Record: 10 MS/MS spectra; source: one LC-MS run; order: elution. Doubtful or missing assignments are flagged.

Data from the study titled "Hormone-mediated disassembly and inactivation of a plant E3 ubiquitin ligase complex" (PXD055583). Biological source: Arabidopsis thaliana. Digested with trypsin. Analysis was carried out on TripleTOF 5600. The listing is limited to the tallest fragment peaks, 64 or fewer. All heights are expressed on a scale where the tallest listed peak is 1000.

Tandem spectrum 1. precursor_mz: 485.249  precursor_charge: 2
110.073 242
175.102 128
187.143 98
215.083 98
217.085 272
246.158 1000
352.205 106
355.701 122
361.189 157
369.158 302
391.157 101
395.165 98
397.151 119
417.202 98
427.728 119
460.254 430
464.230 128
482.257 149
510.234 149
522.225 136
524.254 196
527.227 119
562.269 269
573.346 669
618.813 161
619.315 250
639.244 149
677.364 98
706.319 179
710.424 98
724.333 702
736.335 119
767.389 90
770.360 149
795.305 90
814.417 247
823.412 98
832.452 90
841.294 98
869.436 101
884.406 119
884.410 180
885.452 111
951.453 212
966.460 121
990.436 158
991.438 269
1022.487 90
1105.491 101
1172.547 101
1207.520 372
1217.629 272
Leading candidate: DSGHLVDAR
Probability: 95%
Explained intensity: 41%
Labelled peaks: y2+ = 246.158, b7+ = 724.333, y5+ = 573.346, y4+ = 460.254, a4+ = 369.158, H immonium = 110.073, b7-H2O+ = 706.319, y3+ = 361.189, b5+ = 510.234, y6++ = 355.701, b4+ = 397.151, y8++ = 427.728

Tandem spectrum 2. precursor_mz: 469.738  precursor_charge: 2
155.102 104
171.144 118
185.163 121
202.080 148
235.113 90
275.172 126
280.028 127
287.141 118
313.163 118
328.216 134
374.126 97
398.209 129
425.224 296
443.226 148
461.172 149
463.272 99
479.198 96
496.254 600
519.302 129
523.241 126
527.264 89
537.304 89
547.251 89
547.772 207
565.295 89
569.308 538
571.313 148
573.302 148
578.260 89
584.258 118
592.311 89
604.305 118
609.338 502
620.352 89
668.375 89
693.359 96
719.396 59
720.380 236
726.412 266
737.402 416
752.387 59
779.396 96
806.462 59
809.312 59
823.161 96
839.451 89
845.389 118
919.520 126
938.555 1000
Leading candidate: SNQLAYSR
Probability: 65%
Lower-ranked matches: another sequence or form (35%)
Labelled peaks: y4+ = 496.254, y5+ = 609.338, y6+ = 737.402, y6-NH3+ = 720.380, b2+ = 202.080, b4+ = 443.226, y5-NH3+ = 592.311, y6-H2O+ = 719.396

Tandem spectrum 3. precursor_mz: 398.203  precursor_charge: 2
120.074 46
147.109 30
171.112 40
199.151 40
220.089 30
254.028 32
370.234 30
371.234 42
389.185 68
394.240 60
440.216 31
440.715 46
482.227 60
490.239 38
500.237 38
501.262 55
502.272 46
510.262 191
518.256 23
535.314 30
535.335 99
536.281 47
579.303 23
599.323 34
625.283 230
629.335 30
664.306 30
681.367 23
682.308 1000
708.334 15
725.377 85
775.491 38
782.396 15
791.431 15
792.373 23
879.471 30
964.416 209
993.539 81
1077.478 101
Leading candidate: LGDFSEK
Probability: 45%
Lower-ranked matches: another sequence or form (55%)
Labelled peaks: y6+ = 682.308, y5+ = 625.283, y4+ = 510.262, prec-H2O++ = 389.185, b2+ = 171.112, y6-H2O+ = 664.306

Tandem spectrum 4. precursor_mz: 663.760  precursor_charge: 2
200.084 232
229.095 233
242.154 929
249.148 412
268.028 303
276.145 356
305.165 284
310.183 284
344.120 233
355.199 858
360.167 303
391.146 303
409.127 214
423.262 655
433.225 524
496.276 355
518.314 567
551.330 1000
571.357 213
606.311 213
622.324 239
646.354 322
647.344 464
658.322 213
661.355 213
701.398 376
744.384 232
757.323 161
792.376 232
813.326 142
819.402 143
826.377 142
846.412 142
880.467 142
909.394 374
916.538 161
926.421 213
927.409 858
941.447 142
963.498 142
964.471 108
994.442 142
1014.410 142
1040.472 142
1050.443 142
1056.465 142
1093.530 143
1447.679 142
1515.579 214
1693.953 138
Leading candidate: none found

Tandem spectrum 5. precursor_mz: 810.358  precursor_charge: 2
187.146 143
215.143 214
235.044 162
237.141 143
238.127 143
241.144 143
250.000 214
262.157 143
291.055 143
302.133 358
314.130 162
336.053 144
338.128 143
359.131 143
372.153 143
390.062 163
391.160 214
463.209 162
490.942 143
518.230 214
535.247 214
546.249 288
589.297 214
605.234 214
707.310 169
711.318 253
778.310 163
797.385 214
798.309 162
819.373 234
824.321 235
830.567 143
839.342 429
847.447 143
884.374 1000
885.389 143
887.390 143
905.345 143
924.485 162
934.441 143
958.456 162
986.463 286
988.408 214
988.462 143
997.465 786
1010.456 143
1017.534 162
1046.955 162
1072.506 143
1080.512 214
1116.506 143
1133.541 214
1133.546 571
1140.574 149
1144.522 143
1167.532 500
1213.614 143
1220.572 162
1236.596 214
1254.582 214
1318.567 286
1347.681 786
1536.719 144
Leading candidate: SDVSSM[Oxidation]LSFDGSESR
Probability: 65%
Lower-ranked matches: another sequence or form (35%)
Labelled peaks: y8+ = 884.374, y9+ = 997.465, y11-CH4SO+ = 1167.532, b3+ = 302.133, y12+ = 1318.567, y5-NH3+ = 518.230, y5+ = 535.247, b6-H2O+ = 605.234

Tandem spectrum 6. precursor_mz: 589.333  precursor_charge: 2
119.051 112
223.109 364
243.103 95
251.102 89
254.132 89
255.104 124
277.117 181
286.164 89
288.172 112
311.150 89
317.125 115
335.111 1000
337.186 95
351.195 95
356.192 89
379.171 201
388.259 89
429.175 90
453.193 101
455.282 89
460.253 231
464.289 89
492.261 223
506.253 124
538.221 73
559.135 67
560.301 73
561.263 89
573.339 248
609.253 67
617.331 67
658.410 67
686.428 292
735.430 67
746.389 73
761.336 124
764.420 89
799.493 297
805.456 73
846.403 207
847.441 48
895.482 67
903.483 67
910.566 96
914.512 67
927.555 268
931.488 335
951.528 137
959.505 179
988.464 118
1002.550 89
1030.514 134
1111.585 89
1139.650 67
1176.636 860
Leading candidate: SYQLLLNQAK
Probability: 75%
Lower-ranked matches: another sequence or form (25%)
Labelled peaks: a2+ = 223.109, y7+ = 799.493, y6+ = 686.428, y8+ = 927.555, y5+ = 573.339, y4+ = 460.253, b2+ = 251.102, LNQ internal = 356.192, y8++ = 464.289

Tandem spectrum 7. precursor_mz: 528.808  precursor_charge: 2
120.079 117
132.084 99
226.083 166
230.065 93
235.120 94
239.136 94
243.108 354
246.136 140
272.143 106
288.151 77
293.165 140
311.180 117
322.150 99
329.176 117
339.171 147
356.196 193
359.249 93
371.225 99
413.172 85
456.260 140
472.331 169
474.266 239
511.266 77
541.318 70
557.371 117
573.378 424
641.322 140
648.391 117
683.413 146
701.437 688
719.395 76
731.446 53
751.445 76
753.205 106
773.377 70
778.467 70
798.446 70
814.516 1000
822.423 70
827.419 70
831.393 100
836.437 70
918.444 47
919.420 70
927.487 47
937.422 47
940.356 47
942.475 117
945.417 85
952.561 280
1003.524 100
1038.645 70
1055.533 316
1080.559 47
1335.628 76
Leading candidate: NQLQTLLAR
Probability: 75%
Lower-ranked matches: another sequence or form (25%)
Labelled peaks: y7+ = 814.516, y6+ = 701.437, y5+ = 573.378, b2+ = 243.108, b3+ = 356.196, y4+ = 472.331, b2-NH3+ = 226.083, b3-NH3+ = 339.171, y6-H2O+ = 683.413, y3+ = 359.249

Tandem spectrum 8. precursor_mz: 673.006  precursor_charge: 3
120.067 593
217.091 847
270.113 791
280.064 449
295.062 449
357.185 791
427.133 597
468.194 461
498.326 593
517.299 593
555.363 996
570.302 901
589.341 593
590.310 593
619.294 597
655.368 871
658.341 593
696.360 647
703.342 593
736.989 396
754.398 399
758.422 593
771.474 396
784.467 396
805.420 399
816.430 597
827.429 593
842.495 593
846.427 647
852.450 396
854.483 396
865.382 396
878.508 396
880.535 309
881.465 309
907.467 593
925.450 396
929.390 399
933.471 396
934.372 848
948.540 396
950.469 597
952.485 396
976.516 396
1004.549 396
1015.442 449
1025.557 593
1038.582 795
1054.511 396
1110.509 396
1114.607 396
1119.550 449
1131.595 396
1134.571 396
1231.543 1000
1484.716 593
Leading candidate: no peptide assigned

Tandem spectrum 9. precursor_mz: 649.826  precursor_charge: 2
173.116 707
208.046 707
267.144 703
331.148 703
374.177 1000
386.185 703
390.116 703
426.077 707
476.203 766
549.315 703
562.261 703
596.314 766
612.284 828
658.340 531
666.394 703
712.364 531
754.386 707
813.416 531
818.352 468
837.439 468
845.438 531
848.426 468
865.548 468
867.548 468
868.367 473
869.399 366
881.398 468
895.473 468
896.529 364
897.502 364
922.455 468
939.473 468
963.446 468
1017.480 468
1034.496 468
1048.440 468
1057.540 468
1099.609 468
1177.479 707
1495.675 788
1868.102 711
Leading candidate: none found

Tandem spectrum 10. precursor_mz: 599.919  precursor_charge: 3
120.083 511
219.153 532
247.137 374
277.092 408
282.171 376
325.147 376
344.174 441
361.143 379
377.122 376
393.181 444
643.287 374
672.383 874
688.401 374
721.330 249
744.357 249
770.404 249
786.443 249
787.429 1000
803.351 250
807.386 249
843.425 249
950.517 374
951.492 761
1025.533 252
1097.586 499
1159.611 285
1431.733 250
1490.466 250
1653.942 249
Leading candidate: no confident match